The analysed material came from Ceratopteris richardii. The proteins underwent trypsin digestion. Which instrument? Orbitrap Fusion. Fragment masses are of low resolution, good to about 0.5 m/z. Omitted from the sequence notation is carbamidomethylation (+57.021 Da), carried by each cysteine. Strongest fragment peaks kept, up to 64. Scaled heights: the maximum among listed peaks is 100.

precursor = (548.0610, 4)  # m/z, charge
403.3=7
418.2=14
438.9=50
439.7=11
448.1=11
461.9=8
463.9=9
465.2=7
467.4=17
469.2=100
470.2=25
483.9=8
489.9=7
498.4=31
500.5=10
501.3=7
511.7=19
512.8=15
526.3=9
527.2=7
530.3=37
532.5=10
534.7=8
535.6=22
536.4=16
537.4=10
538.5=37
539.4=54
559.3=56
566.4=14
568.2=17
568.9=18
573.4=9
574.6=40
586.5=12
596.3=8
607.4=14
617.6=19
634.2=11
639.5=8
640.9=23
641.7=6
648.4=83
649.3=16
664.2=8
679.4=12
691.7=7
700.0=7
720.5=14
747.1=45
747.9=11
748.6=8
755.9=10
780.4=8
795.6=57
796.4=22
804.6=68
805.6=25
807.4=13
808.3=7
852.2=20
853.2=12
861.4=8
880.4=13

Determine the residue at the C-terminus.
K, that is, lysine.

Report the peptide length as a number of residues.
It contains 21 residues.

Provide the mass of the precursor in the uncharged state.
Evaluating 4 × (m/z − 1.00728) gives 2188.215 Da.

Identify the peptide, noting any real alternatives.
HLAPFLPSHPVVPTGGIPQPK
Match confidence: almost certain, 98%

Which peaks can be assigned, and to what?
y4+ (469.2) | y13++ (664.2) | y15++ (755.9) | b5+ (566.4) | b12++ (648.4) | b16++ (804.6) | b17+++ (574.6) | b16-H2O++ (795.6) | y6+ or b12-H2O++ (639.5) | y4+ 13C (470.2)

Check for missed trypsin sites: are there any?
None were missed.